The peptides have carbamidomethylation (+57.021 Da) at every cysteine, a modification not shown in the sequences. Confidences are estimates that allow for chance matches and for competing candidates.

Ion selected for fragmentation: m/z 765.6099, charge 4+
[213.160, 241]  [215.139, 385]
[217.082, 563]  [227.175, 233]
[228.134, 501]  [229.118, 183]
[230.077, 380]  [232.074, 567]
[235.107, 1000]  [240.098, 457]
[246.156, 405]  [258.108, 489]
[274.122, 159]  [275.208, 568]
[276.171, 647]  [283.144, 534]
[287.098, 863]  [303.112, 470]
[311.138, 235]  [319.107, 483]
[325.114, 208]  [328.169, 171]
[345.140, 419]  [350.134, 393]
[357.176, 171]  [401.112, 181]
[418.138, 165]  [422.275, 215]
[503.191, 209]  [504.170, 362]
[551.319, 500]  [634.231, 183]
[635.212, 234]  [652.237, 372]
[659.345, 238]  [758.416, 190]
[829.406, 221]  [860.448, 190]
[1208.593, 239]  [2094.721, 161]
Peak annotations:
| m/z | ion |
|---|---|
| 235.11 | b2 |
| 275.21 | y2 |
| 287.10 | int DNG |
| 303.11 | int NGM |
| 319.11 | int CAS |
| 345.14 | int SEQ |
| 350.13 | b3 |
| 357.18 | int EQV |
| 418.14 | int DNGM |
| 422.28 | y3 |
| 503.19 | b5-H2O |
| 504.17 | b5-NH3 |
| 551.32 | y4 |
| 634.23 | b6-H2O |
| 635.21 | b6-NH3 |
| 652.24 | b6 |
| 829.41 | y6 |
| 860.45 | y14 2+ |
| 1208.59 | y9 |
Assignment: SFDNGMICASEQVVVVDHEIYDEFKK - 0.90
Molecular formula: C134H203N33O45S2
Precursor mass error: +1.7 ppm
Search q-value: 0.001

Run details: Enzyme: trypsin. Acquired on Q Exactive with HCD.